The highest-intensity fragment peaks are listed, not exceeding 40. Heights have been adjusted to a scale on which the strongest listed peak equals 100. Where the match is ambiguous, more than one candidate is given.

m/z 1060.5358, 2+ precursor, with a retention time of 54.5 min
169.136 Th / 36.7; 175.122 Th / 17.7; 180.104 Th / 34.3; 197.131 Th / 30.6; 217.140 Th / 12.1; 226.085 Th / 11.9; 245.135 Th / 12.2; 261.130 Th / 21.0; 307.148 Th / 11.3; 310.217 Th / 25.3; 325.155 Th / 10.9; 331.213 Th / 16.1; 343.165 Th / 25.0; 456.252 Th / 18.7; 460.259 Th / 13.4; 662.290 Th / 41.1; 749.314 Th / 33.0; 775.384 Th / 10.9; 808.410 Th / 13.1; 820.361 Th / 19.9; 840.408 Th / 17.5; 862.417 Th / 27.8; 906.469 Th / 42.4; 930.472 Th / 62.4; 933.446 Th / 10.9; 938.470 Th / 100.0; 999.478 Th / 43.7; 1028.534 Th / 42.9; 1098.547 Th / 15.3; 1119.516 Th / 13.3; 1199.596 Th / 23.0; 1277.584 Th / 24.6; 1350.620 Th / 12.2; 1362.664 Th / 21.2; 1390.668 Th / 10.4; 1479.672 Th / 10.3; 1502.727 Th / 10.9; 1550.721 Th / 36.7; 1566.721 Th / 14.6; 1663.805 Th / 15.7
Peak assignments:
y1+ 175.122
b2-CH4SO+ 197.131
b2+ 261.130
internal-PVL 310.217
y3+ 331.213
y4+ 460.259
y6+ 775.384
y7+ 862.417
y16++ 930.472
y8+ 999.478
precursor-CH4SO++ 1028.534
y9+ 1098.547
y10+ 1199.596
y11+ 1362.664
y13+ 1550.721
y14+ 1663.805
Rank 1: LM[Oxidation]PVLGMYTVHSWEEGVR
Estimated confidence: tentative
Alternatives: LMPVLGM[Oxidation]YTVHSWEEGVR (tentative)
From protein: Acetaldehyde dehydrogenase (BTBSAS_20015, A0A1D2LUF8)
Protein positions: 340-357
Taxon: Brochothrix thermosphacta
Measured neutral mass: 2119.057 Da
Another precursor seems to contribute: EVNILAESSEADEDIELSR/2 at m/z 1060.02, with b3+ 343.165, b4+ 456.252, y12+ 1350.620, y13+ 1479.672

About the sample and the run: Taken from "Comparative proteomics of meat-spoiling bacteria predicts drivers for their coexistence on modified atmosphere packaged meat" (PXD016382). Recorded for this sample: material: bacterial cells; medium: meat simulation medium; time: exponential growth phase. Peptides were produced with trypsin as the protease. Instrument: Q Exactive HF-X; fragmentation: HCD.